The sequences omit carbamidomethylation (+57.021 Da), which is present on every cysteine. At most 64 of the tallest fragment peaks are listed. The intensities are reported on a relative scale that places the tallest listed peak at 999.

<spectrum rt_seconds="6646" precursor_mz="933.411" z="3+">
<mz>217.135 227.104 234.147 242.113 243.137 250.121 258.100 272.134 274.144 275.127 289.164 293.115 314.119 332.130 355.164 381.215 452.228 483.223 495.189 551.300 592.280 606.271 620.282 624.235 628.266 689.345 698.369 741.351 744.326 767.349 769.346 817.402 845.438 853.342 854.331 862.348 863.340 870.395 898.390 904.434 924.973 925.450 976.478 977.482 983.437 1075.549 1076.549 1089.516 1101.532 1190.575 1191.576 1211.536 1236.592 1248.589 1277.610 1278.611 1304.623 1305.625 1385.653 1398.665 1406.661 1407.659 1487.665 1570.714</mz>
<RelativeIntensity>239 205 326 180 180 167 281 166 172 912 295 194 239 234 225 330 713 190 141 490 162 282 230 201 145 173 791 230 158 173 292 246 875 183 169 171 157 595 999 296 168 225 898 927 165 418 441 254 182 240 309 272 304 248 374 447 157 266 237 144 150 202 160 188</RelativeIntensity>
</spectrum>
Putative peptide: HHW[+31.9898]YLEPSM[+15.9949]YESDVMFFVYNR, probability 0.80; alternatively anything else, probability 0.20
Marked peaks:
mz,ion
289.164,y2
452.228,y3
551.300,y4
698.369,y5
845.438,y6
976.478,y7
1075.549,y8
1190.575,y9
1277.610,y10
1406.661,y11
275.127,b2
769.346,b5
898.390,b6
862.348,b13(2+)
272.134,y2-17
853.342,b13-18(2+)
741.351,a5
870.395,a6
227.104,int. EP
243.137,int. LE
293.115,int. YE
314.119,int. PSM[+15.9949]-18
332.130,int. PSM[+15.9949]
624.235,int. PSM[+15.9949]YE
977.482,y7 iso1
1076.549,y8 iso1
1191.576,y9 iso1
1278.611,y10 iso1
1407.659,y11 iso1

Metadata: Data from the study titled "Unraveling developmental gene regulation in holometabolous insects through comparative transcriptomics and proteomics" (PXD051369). Sample species: Bombyx mori. Experimental condition: material: whole animal; time: egg, freshly laid (white); stage: egg. The sample was digested using trypsin. The spectra come from Orbitrap Exploris 480, and fragmentation was by HCD.